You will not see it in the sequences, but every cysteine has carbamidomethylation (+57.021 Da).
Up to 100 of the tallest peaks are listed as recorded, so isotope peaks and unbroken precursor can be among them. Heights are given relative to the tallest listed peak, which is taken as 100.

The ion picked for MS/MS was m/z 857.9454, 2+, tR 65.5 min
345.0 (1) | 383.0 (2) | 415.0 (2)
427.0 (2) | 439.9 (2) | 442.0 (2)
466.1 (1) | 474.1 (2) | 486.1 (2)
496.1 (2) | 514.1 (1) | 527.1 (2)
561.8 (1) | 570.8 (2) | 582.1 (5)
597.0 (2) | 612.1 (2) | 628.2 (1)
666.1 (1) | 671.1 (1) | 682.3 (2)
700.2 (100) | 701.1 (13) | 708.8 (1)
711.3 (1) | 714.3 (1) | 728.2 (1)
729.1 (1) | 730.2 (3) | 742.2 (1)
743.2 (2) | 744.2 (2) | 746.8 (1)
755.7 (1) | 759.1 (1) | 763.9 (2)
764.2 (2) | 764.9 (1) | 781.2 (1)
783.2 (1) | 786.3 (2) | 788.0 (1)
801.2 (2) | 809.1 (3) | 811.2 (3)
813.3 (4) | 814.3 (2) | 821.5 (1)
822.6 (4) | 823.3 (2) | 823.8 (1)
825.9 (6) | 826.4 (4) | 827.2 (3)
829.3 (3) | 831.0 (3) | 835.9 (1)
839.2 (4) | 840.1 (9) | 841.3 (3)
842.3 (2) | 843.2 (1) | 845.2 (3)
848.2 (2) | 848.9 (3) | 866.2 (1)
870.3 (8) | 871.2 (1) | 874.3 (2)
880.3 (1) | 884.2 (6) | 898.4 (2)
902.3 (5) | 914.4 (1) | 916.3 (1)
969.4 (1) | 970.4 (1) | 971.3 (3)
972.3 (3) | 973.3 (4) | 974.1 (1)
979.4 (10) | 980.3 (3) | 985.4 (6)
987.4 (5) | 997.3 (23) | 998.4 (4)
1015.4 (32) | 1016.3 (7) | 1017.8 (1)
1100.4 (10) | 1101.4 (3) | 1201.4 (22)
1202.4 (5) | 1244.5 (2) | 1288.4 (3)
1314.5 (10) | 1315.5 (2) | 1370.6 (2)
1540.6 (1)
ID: VSTIITDDGIPEEAVR
Confidence in the match: 99%
Formula: C73H123N19O28
Monoisotopic mass: 1713.8785 Da
Backbone bonds with an ion: 8 of 15
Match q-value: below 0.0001
Measured neutral mass: 1713.876 Da
Order taken from the database: V1-I4, P11-E12, E13-R16
Identified fragments: 474.1 y4, 700.2 y6, 813.3 y7, 870.3 y8, 985.4 y9, 1100.4 y10, 1201.4 y11, 1314.5 y12, 730.2 b7, 845.2 b8, 902.3 b9, 1015.4 b10, 496.1 b5-H2O, 884.2 b9-H2O, 997.3 b10-H2O, 987.4 a10, 848.9 p-H2O++, 701.1 y6 isotope, 814.3 y7 isotope, 871.2 y8 isotope, 998.4 b10-H2O isotope, 1016.3 b10 isotope, 1101.4 y10 isotope, 1202.4 y11 isotope, 1315.5 y12 isotope

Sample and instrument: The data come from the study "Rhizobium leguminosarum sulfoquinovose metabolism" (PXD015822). Sample: Rhizobium cf. leguminosarum. Recorded for this sample: material: whole cell lysate; treatment: sulfoquinovose. The peptides come from proteins digested with trypsin. The instrument was LTQ Orbitrap Elite, and the fragmentation method was CID. Low-resolution MS/MS; allow 0.5 m/z on fragment masses.